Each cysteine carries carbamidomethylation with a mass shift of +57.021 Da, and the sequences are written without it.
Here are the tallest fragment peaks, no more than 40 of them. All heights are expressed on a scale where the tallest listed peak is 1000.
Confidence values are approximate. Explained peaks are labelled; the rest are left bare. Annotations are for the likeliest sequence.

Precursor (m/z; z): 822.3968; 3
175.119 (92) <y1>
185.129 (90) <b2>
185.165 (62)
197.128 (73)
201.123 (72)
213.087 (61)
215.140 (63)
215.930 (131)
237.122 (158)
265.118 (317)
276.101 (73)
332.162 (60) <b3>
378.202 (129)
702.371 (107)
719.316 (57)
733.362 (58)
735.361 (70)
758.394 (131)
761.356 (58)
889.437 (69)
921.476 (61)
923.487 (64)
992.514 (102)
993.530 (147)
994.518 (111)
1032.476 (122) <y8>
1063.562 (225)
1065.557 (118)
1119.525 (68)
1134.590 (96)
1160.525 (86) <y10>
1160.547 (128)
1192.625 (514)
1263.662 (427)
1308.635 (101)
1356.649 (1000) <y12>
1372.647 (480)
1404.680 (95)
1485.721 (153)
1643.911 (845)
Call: LAM[+15.9949]QEFM[+15.9949]ILPVGAQNFHEAMR
Est. probability: 90%
Mods: oxidation on M3 and oxidation on M7
Chemical formula: C108H169N29O31S3
Explained intensity: 21%
Backbone bonds with an ion: 6 of 20
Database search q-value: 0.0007
Organism: Danio rerio
Residues whose order the peaks leave open: L1-A2, Q4-L9, P10-V11, G12-A13, Q14-M20

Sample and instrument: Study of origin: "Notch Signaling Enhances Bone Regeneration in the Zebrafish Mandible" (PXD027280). Sample origin: Danio rerio. The protease here was trypsin. Spectra were acquired on Q Exactive HF. These are deconvoluted peaks, so an ion of higher charge, the precursor included, can appear at its 1+ m/z.